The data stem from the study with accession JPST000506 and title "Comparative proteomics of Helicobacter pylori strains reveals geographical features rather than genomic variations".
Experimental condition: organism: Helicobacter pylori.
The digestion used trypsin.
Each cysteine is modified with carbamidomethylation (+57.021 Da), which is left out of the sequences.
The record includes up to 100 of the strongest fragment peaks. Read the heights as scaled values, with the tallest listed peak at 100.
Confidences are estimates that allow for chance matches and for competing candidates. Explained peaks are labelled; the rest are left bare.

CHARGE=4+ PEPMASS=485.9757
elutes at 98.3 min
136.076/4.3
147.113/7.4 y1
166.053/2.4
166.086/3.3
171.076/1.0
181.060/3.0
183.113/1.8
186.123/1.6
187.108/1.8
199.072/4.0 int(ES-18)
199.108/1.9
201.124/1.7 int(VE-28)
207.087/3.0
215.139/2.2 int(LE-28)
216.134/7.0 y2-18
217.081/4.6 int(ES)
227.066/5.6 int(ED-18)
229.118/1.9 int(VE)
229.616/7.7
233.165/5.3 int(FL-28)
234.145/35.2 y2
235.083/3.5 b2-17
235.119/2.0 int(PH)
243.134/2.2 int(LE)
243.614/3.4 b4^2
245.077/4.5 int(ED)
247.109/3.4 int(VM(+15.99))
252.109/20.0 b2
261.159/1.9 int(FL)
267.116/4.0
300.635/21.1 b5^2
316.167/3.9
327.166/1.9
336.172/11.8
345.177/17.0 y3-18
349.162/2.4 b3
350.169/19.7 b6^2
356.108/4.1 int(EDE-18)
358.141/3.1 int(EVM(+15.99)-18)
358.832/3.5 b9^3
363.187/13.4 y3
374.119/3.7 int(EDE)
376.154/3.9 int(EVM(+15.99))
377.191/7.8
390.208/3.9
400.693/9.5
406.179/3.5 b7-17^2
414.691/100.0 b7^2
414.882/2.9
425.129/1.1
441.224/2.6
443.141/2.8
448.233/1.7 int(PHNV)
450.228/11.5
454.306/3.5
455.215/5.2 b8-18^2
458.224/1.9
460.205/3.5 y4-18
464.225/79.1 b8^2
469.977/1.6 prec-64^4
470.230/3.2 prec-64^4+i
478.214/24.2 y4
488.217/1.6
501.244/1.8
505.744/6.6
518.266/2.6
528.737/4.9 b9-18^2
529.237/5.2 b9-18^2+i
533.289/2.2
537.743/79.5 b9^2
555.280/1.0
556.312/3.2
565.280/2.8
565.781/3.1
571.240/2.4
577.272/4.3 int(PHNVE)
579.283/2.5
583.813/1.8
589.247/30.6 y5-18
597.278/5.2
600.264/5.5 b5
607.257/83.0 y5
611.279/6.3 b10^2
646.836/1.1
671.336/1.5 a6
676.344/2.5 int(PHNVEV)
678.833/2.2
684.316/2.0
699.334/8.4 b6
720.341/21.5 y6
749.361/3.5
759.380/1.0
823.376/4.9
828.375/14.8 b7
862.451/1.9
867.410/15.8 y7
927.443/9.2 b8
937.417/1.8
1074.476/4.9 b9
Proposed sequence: HNPHNVEVM(+15.99)FLEDESK
Assignment confidence: 0.99
Mods: oxidation on M9 | Calculated mass: 1939.8734 Da | Error: +0.1 ppm | Share of listed intensity explained: 82% | Bond coverage: 14 of 15 | Source protein: HugZ family heme oxygenase (HG562_01845, A0AAE7TS34) | Position in protein: 142-157 | Residues the ladder does not order: H1-N2